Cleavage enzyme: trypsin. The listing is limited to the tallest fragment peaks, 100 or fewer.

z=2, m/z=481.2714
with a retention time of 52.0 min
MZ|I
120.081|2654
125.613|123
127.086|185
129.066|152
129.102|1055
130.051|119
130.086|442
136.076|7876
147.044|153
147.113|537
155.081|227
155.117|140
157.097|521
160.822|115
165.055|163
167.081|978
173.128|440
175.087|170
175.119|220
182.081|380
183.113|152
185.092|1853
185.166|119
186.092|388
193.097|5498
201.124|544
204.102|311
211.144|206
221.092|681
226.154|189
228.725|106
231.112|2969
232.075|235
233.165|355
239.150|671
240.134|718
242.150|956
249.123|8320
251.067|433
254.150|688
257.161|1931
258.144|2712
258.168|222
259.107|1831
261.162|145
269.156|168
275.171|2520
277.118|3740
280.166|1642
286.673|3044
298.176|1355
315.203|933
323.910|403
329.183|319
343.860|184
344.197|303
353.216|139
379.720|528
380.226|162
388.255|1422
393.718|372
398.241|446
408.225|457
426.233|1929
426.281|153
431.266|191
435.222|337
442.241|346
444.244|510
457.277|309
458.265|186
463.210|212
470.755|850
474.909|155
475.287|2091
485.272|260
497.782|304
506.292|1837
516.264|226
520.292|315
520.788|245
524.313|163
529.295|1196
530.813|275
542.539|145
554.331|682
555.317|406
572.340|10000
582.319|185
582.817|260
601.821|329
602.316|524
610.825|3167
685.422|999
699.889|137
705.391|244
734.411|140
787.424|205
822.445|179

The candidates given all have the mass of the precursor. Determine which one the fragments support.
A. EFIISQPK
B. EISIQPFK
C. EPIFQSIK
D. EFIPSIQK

The peptide is EFIPSIQK (D). How many b and y ions match? 5 for A, 1 for B, 2 for C and 8 for D.

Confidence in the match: firm
Identified fragments: 120.081 is immonium F, 129.102 is y_1-18, 130.086 is y_1-17, 147.113 is y_1, 157.097 is internal-PS-28, 167.081 is internal-PS-18, 173.128 is internal-SI-28, 183.113 is internal-SI-18, 185.092 is internal-PS, 201.124 is internal-SI, 211.144 is internal-IP, 233.165 is internal-FI-28, 242.150 is internal-IQ, 249.123 is a_2, 257.161 is y_2-18, 258.144 is y_2-17, 259.107 is b_2-18, 261.162 is internal-FI, 275.171 is y_2, 277.118 is b_2, 280.166 is internal-IPS-18, 286.673 is y_5^2, 298.176 is internal-IPS, 329.183 is internal-SIQ, 388.255 is y_3, 426.233 is internal-PSIQ, 457.277 is y_4-18, 458.265 is y_4-17, 475.287 is y_4, 554.331 is y_5-18, 555.317 is y_5-17, 572.340 is y_5, 685.422 is y_6